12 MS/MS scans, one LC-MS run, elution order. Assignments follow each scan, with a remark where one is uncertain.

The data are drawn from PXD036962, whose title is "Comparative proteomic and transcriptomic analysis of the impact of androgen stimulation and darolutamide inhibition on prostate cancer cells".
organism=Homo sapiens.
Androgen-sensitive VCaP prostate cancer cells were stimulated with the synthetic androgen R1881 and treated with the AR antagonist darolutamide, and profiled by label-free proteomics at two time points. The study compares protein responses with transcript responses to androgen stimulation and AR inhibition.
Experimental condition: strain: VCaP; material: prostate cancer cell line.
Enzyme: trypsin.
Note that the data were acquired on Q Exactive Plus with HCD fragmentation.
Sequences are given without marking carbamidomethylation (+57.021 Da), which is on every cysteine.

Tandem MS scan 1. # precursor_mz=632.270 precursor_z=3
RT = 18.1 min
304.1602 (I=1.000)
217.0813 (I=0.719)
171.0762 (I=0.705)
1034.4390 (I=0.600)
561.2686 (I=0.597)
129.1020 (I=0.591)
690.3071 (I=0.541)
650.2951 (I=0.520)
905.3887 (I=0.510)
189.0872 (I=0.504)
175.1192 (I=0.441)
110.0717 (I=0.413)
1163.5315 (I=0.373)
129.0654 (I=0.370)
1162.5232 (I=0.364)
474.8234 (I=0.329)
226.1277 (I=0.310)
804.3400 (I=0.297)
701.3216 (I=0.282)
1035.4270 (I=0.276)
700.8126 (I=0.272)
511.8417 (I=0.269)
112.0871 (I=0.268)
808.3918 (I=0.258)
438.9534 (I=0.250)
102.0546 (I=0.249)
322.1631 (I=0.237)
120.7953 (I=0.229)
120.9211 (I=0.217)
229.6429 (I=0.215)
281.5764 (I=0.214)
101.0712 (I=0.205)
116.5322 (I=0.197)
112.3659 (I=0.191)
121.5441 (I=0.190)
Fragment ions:
mz,ion
304.1602,y2
217.0813,b2
1034.4390,y8
561.2686,y4
690.3071,y5
650.2951,y10++
905.3887,y7
189.0872,a2
175.1192,y1
110.0717,imm(H)
1163.5315,y9 isotope
1162.5232,y9
804.3400,y6
700.8126,y11++
112.0871,imm(R-NH3)
102.0546,imm(E)
101.0712,imm(Q)
Peptide: TDEM[Oxidation]THKETNEQEER as its M+2 isotope - 0.99

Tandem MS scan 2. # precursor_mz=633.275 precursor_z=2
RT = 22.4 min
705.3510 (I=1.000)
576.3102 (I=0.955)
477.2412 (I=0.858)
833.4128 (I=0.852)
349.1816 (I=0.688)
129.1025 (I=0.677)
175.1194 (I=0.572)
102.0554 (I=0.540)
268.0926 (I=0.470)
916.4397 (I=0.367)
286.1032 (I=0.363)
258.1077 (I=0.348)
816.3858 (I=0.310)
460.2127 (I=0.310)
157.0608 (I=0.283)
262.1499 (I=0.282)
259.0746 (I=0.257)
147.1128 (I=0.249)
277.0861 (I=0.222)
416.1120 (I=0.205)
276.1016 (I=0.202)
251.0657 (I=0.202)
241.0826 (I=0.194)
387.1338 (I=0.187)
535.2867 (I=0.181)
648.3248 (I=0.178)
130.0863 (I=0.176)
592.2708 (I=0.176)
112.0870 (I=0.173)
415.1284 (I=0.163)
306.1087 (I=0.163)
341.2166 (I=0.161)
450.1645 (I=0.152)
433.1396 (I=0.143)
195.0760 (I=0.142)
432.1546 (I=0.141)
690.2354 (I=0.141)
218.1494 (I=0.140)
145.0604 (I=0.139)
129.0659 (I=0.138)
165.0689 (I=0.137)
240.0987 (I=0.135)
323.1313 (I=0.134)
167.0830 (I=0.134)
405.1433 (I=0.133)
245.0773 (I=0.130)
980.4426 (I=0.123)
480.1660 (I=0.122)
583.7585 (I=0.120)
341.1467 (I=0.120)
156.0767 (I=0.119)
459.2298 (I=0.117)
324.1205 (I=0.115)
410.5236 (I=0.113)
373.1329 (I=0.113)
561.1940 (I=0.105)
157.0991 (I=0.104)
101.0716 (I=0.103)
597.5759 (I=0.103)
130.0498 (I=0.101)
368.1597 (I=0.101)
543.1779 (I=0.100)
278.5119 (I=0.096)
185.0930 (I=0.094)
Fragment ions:
mz,ion
705.3510,y6
576.3102,y5
477.2412,y4
833.4128,y7
349.1816,y3
175.1194,y1
102.0554,imm(E)
268.0926,b2-H2O
286.1032,b2
258.1077,a2
816.3858,y7-NH3
460.2127,y4-NH3
157.0608,b1
262.1499,y2
259.0746,internal-EM[Oxidation]-H2O
277.0861,internal-EM[Oxidation]
416.1120,b3-NH3
276.1016,internal-M[Oxidation]Q
112.0870,imm(R-NH3)
415.1284,b3-H2O
433.1396,b3
690.2354,b5
129.0659,a1
405.1433,a3
980.4426,y8
459.2298,y4-H2O
561.1940,b4
101.0716,imm(Q)
543.1779,b4-H2O
Peptide: [Formyl]-QEM[Oxidation]QEVQSSR - 0.85

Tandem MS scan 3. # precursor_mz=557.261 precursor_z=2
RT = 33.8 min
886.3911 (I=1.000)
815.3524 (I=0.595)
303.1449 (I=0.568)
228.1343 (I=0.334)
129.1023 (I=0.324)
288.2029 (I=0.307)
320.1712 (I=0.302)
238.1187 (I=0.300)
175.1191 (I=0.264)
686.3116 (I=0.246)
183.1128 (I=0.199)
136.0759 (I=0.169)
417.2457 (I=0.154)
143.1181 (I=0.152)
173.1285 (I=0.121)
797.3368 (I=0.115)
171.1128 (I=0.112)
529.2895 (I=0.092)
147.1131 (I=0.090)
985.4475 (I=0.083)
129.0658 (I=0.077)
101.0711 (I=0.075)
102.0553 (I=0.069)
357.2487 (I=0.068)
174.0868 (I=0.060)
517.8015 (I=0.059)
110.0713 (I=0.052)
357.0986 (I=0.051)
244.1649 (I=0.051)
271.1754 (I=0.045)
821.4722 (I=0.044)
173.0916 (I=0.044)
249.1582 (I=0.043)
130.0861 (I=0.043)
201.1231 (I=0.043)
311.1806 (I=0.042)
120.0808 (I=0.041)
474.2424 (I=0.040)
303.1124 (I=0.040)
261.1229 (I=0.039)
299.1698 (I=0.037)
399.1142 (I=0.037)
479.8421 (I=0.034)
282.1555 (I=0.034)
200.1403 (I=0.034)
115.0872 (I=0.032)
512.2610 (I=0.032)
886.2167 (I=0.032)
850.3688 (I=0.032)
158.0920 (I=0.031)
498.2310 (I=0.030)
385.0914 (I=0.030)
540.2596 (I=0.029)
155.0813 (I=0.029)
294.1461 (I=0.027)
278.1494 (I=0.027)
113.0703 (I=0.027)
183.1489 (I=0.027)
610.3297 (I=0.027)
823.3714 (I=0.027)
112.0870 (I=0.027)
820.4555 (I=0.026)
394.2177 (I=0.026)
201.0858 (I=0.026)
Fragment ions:
mz,ion
886.3911,y8
815.3524,y7
228.1343,b3
288.2029,y2
175.1191,y1
686.3116,y6
417.2457,y3
143.1181,internal-AV-CO
797.3368,y7-H2O
171.1128,internal-AV
129.0658,b2
101.0711,a2
102.0553,imm(E)
271.1754,y2-NH3
173.0916,internal-AE-CO
299.1698,b4
399.1142,internal-ED[Dehydrated]GD
200.1403,a3
158.0920,y1-NH3
112.0870,imm(R-NH3)
201.0858,internal-AE
Peptide: GAVAED[Dehydrated]GDELR - 0.45; else GAVAEDGD[Dehydrated]ELR - 0.45

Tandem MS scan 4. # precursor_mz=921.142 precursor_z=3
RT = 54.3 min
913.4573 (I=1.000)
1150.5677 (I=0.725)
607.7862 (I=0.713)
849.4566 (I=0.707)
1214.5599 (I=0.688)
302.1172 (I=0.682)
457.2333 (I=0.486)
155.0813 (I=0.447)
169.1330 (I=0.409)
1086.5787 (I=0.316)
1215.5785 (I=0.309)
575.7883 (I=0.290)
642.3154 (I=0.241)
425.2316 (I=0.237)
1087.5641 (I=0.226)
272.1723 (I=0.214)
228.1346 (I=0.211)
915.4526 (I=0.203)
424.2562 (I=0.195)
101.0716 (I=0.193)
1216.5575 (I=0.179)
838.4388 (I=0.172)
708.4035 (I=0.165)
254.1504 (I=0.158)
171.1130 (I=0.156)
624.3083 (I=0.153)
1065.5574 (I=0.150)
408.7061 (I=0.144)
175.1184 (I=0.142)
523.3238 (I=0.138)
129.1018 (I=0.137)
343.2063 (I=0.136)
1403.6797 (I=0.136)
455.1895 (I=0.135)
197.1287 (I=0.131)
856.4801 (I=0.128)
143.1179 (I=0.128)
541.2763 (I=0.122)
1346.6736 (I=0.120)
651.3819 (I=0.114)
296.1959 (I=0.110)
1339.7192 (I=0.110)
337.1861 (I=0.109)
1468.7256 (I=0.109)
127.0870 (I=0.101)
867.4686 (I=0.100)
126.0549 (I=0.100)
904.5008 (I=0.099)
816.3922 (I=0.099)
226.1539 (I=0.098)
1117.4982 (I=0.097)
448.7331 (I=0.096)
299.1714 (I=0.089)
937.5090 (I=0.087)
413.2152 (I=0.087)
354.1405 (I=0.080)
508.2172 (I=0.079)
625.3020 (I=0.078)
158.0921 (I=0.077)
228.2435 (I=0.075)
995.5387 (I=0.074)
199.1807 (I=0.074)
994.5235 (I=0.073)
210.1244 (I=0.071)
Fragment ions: -
Peptide: none found

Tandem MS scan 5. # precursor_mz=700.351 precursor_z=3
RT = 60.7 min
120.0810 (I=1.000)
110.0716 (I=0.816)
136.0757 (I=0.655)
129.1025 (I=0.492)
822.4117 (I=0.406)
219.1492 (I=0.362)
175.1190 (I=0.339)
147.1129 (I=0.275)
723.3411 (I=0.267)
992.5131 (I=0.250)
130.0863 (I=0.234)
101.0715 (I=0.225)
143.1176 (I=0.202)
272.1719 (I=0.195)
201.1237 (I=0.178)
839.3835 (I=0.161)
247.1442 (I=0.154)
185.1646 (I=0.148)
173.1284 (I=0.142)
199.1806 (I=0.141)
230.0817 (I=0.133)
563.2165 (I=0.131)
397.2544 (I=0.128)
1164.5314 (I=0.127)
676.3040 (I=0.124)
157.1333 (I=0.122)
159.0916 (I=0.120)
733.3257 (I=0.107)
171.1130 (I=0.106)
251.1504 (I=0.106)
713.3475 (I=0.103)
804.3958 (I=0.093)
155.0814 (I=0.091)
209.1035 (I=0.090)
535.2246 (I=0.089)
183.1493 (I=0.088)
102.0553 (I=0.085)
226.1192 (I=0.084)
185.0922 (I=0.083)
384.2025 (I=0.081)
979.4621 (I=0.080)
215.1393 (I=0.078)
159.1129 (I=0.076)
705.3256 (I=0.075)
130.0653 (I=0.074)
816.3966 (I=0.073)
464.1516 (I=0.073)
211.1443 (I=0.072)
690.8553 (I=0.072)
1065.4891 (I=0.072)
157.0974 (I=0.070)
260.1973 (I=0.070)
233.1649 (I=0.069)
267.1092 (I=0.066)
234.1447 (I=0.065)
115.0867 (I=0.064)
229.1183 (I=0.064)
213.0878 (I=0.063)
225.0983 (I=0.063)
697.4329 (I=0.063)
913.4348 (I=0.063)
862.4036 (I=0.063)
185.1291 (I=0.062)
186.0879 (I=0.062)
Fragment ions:
mz,ion
120.0810,imm(F)
110.0716,imm(H)
136.0757,imm(Y)
129.1025,y1-H2O
822.4117,y8
219.1492,a2
147.1129,y1
723.3411,y7
992.5131,y10
130.0863,y1-NH3
101.0715,imm(Q)
143.1176,internal-GL-CO
247.1442,b2
397.2544,y3
1164.5314,b10
171.1130,internal-GL
251.1504,internal-HI
804.3958,y8-H2O
102.0553,imm(E)
384.2025,internal-FVH
979.4621,b8
705.3256,y7-H2O
816.3966,b7
260.1973,y2
267.1092,internal-HE
186.0879,internal-QG
Peptide: VFFVHEGYQGLVDGGD[Dehydrated]HIK - 0.45; else VFFVHEGYQGLVD[Dehydrated]GGDHIK - 0.40

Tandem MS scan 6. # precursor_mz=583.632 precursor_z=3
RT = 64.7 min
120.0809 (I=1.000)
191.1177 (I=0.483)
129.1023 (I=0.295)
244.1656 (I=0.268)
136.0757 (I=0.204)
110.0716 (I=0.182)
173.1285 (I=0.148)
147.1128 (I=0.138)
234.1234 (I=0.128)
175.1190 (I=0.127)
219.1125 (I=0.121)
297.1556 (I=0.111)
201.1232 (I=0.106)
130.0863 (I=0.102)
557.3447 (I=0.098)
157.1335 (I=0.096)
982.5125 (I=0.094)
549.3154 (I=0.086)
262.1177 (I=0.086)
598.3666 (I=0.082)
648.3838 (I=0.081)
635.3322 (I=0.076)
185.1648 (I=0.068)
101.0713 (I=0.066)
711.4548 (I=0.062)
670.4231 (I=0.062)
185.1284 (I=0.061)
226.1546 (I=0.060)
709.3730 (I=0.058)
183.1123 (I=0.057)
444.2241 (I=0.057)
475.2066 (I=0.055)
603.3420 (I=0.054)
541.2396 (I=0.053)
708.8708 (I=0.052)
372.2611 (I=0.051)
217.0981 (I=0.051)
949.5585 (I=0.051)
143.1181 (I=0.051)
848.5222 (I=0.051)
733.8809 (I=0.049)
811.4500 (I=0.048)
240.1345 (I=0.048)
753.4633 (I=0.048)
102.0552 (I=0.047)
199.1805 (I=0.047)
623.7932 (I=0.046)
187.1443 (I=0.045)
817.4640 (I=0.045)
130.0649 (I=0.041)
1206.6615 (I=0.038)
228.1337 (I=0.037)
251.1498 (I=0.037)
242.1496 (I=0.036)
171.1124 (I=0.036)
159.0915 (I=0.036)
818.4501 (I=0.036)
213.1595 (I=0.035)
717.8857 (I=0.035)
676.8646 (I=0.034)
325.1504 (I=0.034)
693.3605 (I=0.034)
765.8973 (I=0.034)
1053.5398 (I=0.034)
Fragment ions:
mz,ion
120.0809,imm(F)
191.1177,a2
129.1023,y1-H2O
244.1656,y2
147.1128,y1
234.1234,internal-FN-CO
219.1125,b2
130.0863,y1-NH3
557.3447,y5
262.1177,internal-FN
635.3322,y12++
101.0713,imm(Q)
670.4231,y6
226.1546,y2-H2O
709.3730,y13++ isotope
708.8708,y13++
372.2611,y3
143.1181,internal-GL-CO
753.4633,y7-CH4SO
817.4640,y7
242.1496,y4-NH3++
171.1124,internal-GL
325.1504,internal-GN[Ammonia-loss]GL
765.8973,y14++
Peptide: AFNFGN[Ammonia-loss]GLQM[Oxidation]LGQKPK - 0.55; else AFNFGNGLQ[Ammonia-loss]M[Oxidation]LGQKPK - 0.15

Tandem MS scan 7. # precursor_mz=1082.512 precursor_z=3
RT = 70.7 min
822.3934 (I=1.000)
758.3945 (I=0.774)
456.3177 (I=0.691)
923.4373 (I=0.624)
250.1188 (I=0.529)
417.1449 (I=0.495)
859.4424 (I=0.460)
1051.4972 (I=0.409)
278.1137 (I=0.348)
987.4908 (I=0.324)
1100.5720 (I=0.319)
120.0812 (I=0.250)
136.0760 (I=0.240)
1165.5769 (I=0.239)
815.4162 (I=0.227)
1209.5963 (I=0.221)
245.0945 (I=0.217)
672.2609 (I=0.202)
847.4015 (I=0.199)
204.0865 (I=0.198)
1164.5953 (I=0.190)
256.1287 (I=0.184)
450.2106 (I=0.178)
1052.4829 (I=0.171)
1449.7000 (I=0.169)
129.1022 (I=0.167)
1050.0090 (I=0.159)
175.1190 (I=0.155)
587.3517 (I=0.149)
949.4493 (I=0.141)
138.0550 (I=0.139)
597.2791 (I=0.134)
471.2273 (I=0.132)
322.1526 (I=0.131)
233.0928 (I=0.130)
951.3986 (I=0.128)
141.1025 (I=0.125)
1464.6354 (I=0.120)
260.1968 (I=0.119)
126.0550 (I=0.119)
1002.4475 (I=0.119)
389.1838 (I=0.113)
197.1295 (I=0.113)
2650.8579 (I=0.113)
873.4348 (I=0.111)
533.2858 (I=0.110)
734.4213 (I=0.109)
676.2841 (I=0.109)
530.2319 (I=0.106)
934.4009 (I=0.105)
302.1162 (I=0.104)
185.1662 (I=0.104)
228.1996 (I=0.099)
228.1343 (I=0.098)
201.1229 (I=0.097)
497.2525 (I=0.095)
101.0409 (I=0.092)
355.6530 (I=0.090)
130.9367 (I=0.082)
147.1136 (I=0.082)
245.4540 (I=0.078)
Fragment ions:
mz,ion
456.3177,y4
250.1188,a2
278.1137,b2
120.0812,imm(F)
136.0760,imm(Y)
1209.5963,y11
129.1022,y1-H2O
587.3517,y5
260.1968,y2
873.4348,y16++
734.4213,y6
147.1136,y1
Peptide: NYSEGLTM[Oxidation]HTHIVSTSNFSETSAFMPVLK as its M+1 isotope - 0.50; else NYSEGLTM[Oxidation]HTHIVSTSN[Deamidated]FSETSAFMPVLK - 0.35

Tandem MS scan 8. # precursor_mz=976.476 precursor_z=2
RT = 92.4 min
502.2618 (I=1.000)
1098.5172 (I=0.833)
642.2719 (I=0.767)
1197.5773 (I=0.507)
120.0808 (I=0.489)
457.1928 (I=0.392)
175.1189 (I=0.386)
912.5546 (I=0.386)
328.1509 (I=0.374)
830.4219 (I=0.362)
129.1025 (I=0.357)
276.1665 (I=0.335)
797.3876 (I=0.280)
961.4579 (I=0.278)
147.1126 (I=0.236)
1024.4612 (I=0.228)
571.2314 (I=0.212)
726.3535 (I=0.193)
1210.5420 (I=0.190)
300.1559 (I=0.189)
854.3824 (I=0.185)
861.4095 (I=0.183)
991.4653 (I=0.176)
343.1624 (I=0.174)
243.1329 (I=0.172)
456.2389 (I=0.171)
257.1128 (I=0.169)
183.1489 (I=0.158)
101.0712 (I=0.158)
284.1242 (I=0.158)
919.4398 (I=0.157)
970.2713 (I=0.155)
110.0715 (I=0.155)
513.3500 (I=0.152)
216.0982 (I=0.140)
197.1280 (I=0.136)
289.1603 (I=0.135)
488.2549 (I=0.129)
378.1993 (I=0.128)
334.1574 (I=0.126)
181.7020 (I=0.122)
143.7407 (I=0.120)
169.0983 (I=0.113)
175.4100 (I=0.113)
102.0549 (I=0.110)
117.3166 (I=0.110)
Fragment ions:
mz,ion
1098.5172,y10
642.2719,b6
1197.5773,y11
457.1928,b4
175.1189,y1
328.1509,b3
830.4219,y8
961.4579,y9
571.2314,b5
300.1559,a3
991.4653,b9
257.1128,b2
101.0712,imm(Q)
110.0715,imm(H)
289.1603,y3
102.0549,imm(E)
Peptide: [Formyl]-LDAENAIVHMGGQWLGGR - 0.90

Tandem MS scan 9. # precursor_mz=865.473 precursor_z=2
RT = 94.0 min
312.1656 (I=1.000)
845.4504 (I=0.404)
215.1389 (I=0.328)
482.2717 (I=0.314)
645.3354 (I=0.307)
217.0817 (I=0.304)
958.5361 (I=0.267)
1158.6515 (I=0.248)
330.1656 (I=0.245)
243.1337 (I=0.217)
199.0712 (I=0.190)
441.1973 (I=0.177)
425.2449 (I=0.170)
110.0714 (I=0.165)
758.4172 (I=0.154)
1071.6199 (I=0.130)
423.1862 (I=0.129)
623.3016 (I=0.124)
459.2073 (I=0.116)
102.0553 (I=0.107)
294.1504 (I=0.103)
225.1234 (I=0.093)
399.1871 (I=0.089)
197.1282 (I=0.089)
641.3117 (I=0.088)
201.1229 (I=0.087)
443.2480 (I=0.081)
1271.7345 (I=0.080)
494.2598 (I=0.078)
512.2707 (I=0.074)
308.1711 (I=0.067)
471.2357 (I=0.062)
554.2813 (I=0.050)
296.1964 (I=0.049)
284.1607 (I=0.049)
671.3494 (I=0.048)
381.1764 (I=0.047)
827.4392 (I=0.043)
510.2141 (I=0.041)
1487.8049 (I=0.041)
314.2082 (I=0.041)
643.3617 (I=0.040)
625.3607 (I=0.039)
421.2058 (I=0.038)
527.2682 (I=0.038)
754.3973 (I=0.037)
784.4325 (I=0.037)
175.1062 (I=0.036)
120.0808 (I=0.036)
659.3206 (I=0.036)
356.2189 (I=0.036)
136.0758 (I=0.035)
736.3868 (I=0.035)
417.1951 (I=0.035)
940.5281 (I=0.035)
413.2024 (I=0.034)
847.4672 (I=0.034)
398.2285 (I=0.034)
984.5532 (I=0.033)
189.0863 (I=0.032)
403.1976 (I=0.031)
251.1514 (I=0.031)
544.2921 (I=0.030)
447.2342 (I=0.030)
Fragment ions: -
Peptide: no peptide assigned

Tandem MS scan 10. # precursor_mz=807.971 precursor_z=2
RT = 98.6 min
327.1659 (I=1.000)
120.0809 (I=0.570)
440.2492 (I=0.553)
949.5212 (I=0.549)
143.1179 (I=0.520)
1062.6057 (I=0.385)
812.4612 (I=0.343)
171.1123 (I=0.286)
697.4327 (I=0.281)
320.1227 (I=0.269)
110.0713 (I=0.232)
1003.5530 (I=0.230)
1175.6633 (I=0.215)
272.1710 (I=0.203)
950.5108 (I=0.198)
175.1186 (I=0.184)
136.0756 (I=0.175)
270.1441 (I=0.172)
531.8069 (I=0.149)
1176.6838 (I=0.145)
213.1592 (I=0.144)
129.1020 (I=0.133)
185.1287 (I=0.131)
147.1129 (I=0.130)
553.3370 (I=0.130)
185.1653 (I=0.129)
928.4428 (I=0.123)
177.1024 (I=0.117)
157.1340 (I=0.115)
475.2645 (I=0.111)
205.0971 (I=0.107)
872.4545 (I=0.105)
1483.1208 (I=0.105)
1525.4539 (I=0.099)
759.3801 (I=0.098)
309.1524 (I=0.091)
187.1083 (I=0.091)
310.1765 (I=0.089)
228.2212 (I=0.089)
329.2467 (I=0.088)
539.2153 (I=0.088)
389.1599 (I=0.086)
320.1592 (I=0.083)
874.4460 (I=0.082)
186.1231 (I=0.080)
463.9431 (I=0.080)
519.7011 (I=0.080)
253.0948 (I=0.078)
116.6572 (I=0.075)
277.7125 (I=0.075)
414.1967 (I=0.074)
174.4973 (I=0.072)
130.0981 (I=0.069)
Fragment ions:
mz,ion
327.1659,b3
440.2492,b4
949.5212,y8
143.1179,internal-LG-CO
1062.6057,y9
812.4612,y7
171.1123,internal-LG
697.4327,y6
110.0713,imm(H)
272.1710,y2
175.1186,y1
270.1441,b2
531.8069,y9++
185.1287,internal-AI
553.3370,b5
157.1340,internal-AI-CO
475.2645,y8++
309.1524,b3-H2O
253.0948,internal-HD
Peptide: [Formyl]-QLGLLLHDAIQIPR - 0.90

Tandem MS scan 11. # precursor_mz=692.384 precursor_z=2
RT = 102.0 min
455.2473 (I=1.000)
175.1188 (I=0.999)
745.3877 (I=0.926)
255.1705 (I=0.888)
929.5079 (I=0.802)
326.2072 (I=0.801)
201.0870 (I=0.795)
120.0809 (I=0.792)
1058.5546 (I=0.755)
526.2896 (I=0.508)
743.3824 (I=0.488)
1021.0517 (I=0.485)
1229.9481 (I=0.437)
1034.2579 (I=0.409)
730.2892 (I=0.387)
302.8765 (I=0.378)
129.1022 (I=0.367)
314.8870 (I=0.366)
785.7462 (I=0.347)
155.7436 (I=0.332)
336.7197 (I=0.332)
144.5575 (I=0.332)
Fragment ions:
mz,ion
455.2473,b4
175.1188,y1
745.3877,y6
255.1705,b2
929.5079,y8
326.2072,b3
201.0870,internal-AE
1058.5546,y9
526.2896,b5
Peptide: [Formyl]-LLAEALNQVTQR - 0.90

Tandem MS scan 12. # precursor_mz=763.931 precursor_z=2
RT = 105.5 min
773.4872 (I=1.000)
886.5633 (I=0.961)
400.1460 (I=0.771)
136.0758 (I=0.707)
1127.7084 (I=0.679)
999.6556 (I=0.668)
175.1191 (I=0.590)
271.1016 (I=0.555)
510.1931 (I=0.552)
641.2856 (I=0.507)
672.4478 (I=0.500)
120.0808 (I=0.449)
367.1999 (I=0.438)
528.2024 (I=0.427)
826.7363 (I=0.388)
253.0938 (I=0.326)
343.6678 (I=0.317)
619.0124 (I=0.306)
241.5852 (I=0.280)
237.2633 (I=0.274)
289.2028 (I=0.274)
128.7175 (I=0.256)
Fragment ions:
mz,ion
773.4872,y7
886.5633,y8
400.1460,b3
1127.7084,y10
999.6556,y9
175.1191,y1
271.1016,b2
510.1931,b4-H2O
641.2856,b5
672.4478,y6
528.2024,b4
253.0938,b2-H2O
Peptide: [Formyl]-NQEQLLTLASILR - 0.90